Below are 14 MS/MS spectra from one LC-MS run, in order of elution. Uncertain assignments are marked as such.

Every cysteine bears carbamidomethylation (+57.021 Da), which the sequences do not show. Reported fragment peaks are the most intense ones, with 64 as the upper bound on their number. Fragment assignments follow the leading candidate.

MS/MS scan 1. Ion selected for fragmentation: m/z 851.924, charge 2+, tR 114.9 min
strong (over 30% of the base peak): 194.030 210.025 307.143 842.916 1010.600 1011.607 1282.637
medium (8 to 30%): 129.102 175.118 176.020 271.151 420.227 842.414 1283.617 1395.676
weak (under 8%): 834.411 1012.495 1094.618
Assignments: 307.143 (y2), 420.227 (y3), 271.151 (b2), 1282.637 (b12), 129.102 (y1-H2O), 842.414 (p-H2O++), 842.916 (p-NH3++)
Plausible peptides: {"NRPAEVLAACAELCK selected as M+1": "low, 60%"}

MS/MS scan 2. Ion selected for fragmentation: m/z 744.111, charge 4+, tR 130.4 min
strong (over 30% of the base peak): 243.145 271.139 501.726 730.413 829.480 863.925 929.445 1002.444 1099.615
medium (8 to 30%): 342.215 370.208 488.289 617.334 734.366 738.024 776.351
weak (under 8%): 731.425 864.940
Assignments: 776.351 (y7), 1002.444 (y9), 501.726 (y9++), 863.925 (b15++), 929.445 (b16++)
Plausible peptides: {"YTEHAIQAIADRQTQMLPEGETDQAR selected as M+1": "low, 60%"}

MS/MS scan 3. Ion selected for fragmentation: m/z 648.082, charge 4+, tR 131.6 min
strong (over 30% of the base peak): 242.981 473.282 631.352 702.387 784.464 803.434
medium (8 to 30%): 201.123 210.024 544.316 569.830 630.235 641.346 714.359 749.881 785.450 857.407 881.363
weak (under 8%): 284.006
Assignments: 473.282 (y4), 544.316 (y5), 631.352 (y6), 702.387 (y7), 803.434 (y8), 569.830 (b10++), 714.359 (b12++), 749.881 (b13++), 857.407 (b16++)
Plausible peptides: {"LKRDPVWAATCEAAGSATASAAQVR selected as M+2": "high, 90%"}
Elemental formula: C109H179N35O36S | Matched intensity: 64% | Backbone bonds with an ion: 9 of 24

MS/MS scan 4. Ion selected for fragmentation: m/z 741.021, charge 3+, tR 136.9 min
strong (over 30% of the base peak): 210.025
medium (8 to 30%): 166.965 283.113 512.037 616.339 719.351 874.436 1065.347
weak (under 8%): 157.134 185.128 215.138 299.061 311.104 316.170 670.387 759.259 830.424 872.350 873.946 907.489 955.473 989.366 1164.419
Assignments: 907.489 (y7), 616.339 (y11++), 830.424 (y15++), 873.946 (y16++), 955.473 (y17++), 311.104 (b2), 989.366 (b8), 283.113 (a2), 719.351 (p-CH4SO+++)
Plausible peptides: {"M[Oxidation]YYSHSGFPGGIKEINFEK selected as M+1": "high, 90%"}
Elemental formula: C102H146N24O30S | Matched intensity: 28% | Backbone bonds with an ion: 5 of 18

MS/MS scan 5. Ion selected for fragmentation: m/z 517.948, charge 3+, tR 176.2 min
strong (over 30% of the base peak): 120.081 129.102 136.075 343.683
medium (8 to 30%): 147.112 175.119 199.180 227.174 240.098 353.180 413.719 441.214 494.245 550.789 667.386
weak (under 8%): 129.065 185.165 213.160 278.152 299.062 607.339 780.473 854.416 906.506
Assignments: 147.112 (y1), 278.152 (y2), 441.214 (y3), 667.386 (y5), 780.473 (y6), 129.102 (y1-H2O), 240.098 (b2-H2O), 353.180 (b3-H2O), 199.180 (internal IL-CO), 227.174 (internal IL), 136.075 (imm. Y)
Plausible peptides: {"EQIANNTILLYMK selected as M+1": "high, 90%"}
Elemental formula: C69H115N17O21S | Matched intensity: 55% | Backbone bonds with an ion: 5 of 12

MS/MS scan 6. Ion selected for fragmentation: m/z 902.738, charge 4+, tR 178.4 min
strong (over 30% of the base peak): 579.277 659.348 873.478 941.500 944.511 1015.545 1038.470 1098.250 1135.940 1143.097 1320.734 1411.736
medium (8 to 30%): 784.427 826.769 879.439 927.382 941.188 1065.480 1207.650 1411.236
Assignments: 659.348 (y6), 873.478 (y8), 944.511 (y9), 1015.545 (y10), 1143.097 (y21++), 1411.236 (y27++), 941.188 (y27+++), 784.427 (b7), 1207.650 (b12), 1320.734 (b13), 1411.736 (y27++ isotope)
Plausible peptides: {"SILSVFHPASPALPNKVLTHHDDIAATLAEQGVR selected as M+3": "low, 60%"}

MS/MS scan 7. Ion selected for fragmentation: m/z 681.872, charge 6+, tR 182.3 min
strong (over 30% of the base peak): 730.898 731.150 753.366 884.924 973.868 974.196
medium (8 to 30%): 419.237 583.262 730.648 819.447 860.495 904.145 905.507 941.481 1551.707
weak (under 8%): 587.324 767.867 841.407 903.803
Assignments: 419.237 (y3), 587.324 (y5), 860.495 (y16++), 903.803 (y25+++), 973.868 (y27+++), 583.262 (b6), 753.366 (b8), 904.145 (y25+++ isotope), 974.196 (y27+++ isotope)
Plausible peptides: {"HMVASGLGVSILPLSAVHSHHYAPGVIEVRPLTAPAPFR selected as M+2": "low, 60%"}

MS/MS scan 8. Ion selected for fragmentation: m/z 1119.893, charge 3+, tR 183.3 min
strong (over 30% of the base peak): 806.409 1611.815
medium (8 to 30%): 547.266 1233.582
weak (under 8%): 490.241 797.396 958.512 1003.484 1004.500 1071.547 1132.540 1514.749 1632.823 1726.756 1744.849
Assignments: 490.241 (y4), 547.266 (y5), 1003.484 (y10), 1132.540 (y11), 1233.582 (y12), 1514.749 (y15), 1611.815 (y16), 806.409 (y16++), 1071.547 (b9), 1744.849 (b17), 797.396 (y16-H2O++)
Plausible peptides: {"EYPNVNIQIQAAGSSTAPPALTEGTANLGPMSR selected as M+2": "high, 90%"}
Elemental formula: C143H231N41O50S | Matched intensity: 96% | Backbone bonds with an ion: 8 of 32

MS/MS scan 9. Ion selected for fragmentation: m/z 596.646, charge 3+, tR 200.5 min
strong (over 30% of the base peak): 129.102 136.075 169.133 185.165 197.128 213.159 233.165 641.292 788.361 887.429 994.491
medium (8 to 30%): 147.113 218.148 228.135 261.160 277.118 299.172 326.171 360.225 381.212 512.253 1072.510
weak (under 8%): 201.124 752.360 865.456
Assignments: 147.113 (y1), 218.148 (y2), 381.212 (y3), 512.253 (y4), 641.292 (y5), 788.361 (y6), 887.429 (y7), 1072.510 (y9), 213.159 (b2), 360.225 (b3), 129.102 (y1-H2O), 201.124 (y2-NH3), 185.165 (a2), 228.135 (internal LN), 233.165 (internal IF-CO), 261.160 (internal IF), 277.118 (internal FE), 136.075 (imm. Y)
Plausible peptides: {"VIFLNQGQVFEMYAK selected as M+1": "very high, 99%"}
Elemental formula: C84H127N19O22S | Matched intensity: 74% | Backbone bonds with an ion: 10 of 14

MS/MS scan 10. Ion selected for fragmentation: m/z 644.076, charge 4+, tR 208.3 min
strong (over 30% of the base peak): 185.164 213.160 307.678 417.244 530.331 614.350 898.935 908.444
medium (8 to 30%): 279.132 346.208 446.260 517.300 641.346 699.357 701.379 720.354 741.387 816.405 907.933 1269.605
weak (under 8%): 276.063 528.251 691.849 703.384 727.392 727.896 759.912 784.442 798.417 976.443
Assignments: 446.260 (y4), 517.300 (y5), 614.350 (y6), 307.678 (y6++), 701.379 (y7), 816.405 (y8), 976.443 (y9), 213.160 (b2), 691.849 (b11++), 741.387 (b12++), 185.164 (a2), 276.063 (internal CD)
Plausible peptides: {"VLMDLKKDFEYVICDSPAGIEK selected as M+3": "high, 85%", "VLM[Oxidation]ELKKDFDFVICDSPAGIEK selected as M+3": "very low, 5%"}
Different peptides fit this precursor.
Elemental formula: C115H184N26O36S2 | Matched intensity: 54% | Backbone bonds with an ion: 9 of 21

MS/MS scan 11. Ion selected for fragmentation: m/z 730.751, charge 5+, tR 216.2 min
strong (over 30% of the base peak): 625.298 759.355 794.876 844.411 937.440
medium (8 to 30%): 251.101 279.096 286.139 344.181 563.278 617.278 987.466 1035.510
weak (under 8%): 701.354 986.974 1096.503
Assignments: 1096.503 (y10), 617.278 (y11++), 759.355 (y14++), 794.876 (y15++), 844.411 (y16++), 563.278 (y16+++), 937.440 (y18++), 625.298 (y18+++), 986.974 (y19++), 344.181 (b3), 1035.510 (b9), 251.101 (internal YD-CO), 279.096 (internal YD), 286.139 (internal VGE)
Plausible peptides: {"TELLDKGYDFTLDYVGEVAGNLHGGYNDDKTAR selected as M+3": "high, 90%"}
Elemental formula: C160H240N42O56 | Matched intensity: 96% | Backbone bonds with an ion: 9 of 32

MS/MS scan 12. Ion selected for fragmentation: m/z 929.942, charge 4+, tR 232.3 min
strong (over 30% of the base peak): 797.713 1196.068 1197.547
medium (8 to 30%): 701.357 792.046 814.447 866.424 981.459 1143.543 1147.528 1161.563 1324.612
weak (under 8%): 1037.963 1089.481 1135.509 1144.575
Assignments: 866.424 (y8), 981.459 (y9), 1147.528 (y20++), 1196.068 (y21++), 797.713 (y21+++), 701.357 (b6), 814.447 (b7), 1161.563 (b10), 1324.612 (b11), 1143.543 (b10-H2O)
Plausible peptides: {"KEMVNVLMESYPPFSFLNDHNQLDGYDVDVAK selected as M+2": "low, 60%"}

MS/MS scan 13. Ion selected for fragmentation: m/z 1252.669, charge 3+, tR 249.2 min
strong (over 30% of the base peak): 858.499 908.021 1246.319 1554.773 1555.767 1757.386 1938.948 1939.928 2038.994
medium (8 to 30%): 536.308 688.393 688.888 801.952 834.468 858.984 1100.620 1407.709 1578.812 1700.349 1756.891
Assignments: 536.308 (y4), 834.468 (y7), 1407.709 (y12), 1554.773 (y13), 1939.928 (y17), 2038.994 (y18), 1578.812 (y29++), 1700.349 (y31++), 1756.891 (y32++), 688.393 (b13++), 801.952 (b15++), 858.499 (b16++), 908.021 (b17++), 1100.620 (b21++), 1246.319 (p-NH3+++), 1555.767 (y13 isotope), 1757.386 (y32++ isotope)
Plausible peptides: {"IKINEGTVAAIQHINIVGN[Deamidated]NVFDDETLGQLFELK selected as M+2": "low, 60%", "IKINEGTVAAIQHINIVGNN[Deamidated]VFDDETLGQLFELK selected as M+2": "very low, 25%"}

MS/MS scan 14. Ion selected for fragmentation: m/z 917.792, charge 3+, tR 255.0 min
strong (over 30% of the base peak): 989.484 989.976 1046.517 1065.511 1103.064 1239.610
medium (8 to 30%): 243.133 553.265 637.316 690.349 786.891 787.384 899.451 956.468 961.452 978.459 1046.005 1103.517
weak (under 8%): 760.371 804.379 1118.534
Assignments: 1065.511 (y11), 1103.517 (b9), 637.316 (b11++), 786.891 (b14++), 961.452 (y10-NH3)
Plausible peptides: {"AFDFEIKDHVALGEISGGLDFEAAAK selected as M+1": "low, 60%"}

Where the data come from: Sample species: Pseudomonas putida KT2440. Recorded for this sample: strain: PaW85 (KT2440 isogenic); material: whole cells; genotype: truA deletion; medium: M9 glucose + casamino acids; time: mid-log phase. Digestion: trypsin. Mass spectrometer: LTQ Orbitrap XL.